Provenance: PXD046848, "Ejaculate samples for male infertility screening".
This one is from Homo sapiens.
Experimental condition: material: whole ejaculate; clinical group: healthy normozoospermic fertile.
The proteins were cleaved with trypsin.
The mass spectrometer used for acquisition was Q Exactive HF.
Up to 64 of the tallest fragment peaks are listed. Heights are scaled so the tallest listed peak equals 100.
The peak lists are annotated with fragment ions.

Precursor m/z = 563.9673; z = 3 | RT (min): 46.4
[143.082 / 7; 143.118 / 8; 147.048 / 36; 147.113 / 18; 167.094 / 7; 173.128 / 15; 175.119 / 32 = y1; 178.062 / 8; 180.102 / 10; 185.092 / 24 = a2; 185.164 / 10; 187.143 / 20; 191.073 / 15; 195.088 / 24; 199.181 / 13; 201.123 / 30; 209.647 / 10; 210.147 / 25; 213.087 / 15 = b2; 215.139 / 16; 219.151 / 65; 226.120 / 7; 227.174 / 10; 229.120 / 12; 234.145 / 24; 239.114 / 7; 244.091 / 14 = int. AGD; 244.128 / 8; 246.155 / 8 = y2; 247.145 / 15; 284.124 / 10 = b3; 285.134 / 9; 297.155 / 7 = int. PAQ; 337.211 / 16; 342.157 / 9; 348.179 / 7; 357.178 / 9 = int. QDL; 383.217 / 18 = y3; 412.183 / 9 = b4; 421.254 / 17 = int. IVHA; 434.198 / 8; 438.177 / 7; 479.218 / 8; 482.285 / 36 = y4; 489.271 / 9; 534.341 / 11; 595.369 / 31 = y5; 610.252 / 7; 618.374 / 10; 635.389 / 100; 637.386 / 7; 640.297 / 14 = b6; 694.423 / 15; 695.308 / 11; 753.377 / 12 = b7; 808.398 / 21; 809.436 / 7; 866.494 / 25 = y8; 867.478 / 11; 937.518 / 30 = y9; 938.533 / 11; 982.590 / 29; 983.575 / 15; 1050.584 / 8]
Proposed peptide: DPAQDLLAGDVIVHAR
Conf.: confident
Modified residues: none; Chemical formula: C73H120N22O24; Calculated mass: 1688.8846 Da; Intensity explained: 29%; Cleavages seen: 11 of 15; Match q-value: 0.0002; From protein: UDP-GlcNAc:betaGal beta-1,3-N-acetylglucosaminyltransferase 9 (B3GNT9, Q6UX72); Protein positions: 247-262; Organism: Homo sapiens; Residues whose order the peaks leave open: D1-P2, D5-L6, G9-V11